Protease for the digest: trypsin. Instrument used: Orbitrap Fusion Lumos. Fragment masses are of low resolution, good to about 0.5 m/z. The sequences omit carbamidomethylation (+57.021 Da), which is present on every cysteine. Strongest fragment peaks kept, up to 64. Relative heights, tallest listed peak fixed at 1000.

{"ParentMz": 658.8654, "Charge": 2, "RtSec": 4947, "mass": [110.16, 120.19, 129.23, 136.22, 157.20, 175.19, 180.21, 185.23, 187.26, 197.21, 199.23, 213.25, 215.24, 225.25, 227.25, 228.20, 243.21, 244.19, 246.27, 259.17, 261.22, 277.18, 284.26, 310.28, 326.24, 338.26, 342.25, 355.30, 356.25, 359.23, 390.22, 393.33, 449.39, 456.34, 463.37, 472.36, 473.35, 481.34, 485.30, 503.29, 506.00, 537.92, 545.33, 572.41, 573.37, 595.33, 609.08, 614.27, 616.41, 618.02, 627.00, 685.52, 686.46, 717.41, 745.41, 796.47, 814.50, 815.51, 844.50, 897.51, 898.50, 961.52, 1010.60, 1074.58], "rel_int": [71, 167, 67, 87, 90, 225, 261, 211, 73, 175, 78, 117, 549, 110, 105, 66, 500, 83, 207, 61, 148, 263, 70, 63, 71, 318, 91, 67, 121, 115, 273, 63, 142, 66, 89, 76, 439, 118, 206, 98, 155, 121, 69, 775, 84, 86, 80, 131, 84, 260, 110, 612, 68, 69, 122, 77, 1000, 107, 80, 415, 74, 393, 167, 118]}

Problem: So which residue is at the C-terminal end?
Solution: It is arginine (R).

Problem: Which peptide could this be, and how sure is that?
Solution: {"ELLM[+15.9949]EIVNIAR": 0.99}

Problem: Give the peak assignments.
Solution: y1-H2O (157.20), y1 (175.19), a2 (215.24), b2-H2O (225.25), b2 (243.21), y2 (246.27), b3-H2O (338.26), y3-NH3 (342.25), b3 (356.25), y3 (359.23), y4-NH3 (456.34), y8-H2O++ (472.36), y4 (473.35), y8++ (481.34), b4-H2O (485.30), b4 (503.29), y9++ (537.92), y5 (572.41), y5 isotope (573.37), b5-H2O (614.27), y6 (685.52), y6 isotope (686.46), a6 (717.41), b6 (745.41), y7-H2O (796.47), y7 (814.50), y7 isotope (815.51), b7 (844.50), y8 (961.52), y9 (1074.58)

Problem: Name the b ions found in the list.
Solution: b2, b3, b4, b6 and b7.

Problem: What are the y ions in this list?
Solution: y1, y2, y3, y4, y5, y6, y7, y8 and y9.